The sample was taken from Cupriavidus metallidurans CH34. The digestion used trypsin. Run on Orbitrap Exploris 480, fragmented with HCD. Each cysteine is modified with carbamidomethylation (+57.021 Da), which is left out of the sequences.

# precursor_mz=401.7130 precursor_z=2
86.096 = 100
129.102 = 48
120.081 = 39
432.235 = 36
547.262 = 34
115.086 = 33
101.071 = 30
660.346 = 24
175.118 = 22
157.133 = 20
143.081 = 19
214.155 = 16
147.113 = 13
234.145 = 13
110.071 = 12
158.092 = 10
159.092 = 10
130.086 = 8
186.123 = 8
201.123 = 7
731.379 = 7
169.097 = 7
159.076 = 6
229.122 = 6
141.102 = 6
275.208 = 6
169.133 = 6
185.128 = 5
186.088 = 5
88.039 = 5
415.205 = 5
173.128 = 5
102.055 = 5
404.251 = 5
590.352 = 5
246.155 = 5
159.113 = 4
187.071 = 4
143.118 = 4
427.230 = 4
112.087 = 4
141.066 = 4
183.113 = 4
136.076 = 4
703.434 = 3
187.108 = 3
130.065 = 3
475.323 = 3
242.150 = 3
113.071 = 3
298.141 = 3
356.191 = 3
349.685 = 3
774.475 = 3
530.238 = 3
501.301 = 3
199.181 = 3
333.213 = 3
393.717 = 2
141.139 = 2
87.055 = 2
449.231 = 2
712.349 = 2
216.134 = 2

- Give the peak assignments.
  175.118	y1
246.155	y2
432.235	y3
547.262	y4
660.346	y5
731.379	y6
143.081	b2
158.092	y1-NH3
415.205	y3-NH3
530.238	y4-NH3
115.086	a2
157.133	int(AL-CO)
185.128	int(AL)
86.096	imm(L/I)
88.039	imm(D)
112.087	imm(R-NH3)
159.092	imm(W)

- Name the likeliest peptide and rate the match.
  {"AALDWAR": 0.99}

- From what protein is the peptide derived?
  Signal recognition particle protein (ffh, Q1LIR0), residues 181 to 187.

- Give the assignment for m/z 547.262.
  Peak at m/z 547.262, assigned y4: the last 4 residues (DWAR), charge 1+.

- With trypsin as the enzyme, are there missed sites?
  No.